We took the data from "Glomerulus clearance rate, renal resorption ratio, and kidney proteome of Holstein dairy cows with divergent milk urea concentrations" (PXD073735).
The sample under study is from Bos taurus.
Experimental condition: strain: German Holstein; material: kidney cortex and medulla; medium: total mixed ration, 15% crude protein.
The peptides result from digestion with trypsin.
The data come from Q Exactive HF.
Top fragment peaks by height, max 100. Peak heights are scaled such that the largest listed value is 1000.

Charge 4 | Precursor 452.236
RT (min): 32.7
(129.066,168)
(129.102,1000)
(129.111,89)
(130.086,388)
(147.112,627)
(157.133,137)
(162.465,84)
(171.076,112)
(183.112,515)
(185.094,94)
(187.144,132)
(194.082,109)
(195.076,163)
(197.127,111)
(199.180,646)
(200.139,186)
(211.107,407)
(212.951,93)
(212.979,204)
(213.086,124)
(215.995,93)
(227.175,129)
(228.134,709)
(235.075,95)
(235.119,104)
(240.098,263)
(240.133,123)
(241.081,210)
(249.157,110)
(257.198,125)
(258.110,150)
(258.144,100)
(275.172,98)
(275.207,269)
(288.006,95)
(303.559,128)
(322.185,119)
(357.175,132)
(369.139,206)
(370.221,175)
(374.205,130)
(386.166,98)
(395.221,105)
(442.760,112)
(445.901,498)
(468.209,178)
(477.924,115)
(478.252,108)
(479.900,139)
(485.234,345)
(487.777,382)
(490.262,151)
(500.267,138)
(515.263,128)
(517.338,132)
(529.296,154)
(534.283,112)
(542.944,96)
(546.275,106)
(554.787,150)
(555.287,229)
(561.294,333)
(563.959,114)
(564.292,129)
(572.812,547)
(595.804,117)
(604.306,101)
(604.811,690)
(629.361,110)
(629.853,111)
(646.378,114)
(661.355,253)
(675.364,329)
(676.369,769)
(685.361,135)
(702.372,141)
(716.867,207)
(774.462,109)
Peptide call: VQEQLSM[Oxidation]AEKELEKK
Estimated confidence: strong
Monoisotopic mass: 1804.9241 Da
Bonds covered: 11 of 14
Protein match: Leucine zipper transcription factor-like protein 1 (LZTFL1, Q3ZBL4)
Location: 250-264
Species: Bos taurus
Observed mass: 1804.915 Da
Stretches of unproven order: V1-Q2, A8-E9, L12-E13
Peak annotations:
m/z 129.102: y1-H2O
m/z 130.086: y1-NH3
m/z 147.112: y1
m/z 200.139: a2
m/z 211.107: b2-NH3
m/z 228.134: b2
m/z 257.198: y2-H2O
m/z 275.207: y2
m/z 357.175: b3
m/z 386.166: QEQ internal
m/z 468.209: b4-NH3
m/z 485.234: b4
m/z 487.777: y8++
m/z 500.267: EKEL internal
m/z 517.338: y4
m/z 529.296: y9-CH4SO++
m/z 561.294: y9++
m/z 572.812: y10-CH4SO++
m/z 595.804: y10-H2O++
m/z 604.811: y10++
m/z 646.378: y5
m/z 661.355: y11++
m/z 716.867: y12-NH3++
m/z 774.462: y6